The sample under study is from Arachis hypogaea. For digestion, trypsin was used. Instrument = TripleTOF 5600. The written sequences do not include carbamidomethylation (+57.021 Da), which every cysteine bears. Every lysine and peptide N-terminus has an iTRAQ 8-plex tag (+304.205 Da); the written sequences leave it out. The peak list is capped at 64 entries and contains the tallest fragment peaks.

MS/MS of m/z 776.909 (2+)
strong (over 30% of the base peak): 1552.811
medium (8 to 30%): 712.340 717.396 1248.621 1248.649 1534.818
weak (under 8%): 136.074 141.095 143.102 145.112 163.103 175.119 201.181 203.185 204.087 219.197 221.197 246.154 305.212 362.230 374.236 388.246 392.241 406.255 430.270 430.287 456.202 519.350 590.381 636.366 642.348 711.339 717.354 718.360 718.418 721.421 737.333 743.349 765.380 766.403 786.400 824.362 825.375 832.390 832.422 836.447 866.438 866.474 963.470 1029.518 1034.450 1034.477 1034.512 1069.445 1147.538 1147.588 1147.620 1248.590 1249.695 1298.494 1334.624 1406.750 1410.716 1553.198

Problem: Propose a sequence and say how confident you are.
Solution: TIAMDGTEGVVR [99%]

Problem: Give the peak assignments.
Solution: y1 = 175.119, intact tag = 305.212, b1 = 406.255, y4 = 430.270, b2 = 519.350, b3 = 590.381, y6-H2O = 642.348, y7 = 717.396, b4 = 721.421, y8 = 832.422, b5 = 836.447, y9 = 963.470, y10 = 1034.477, y11 = 1147.588

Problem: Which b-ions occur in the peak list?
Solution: b1, b2, b3, b4 and b5.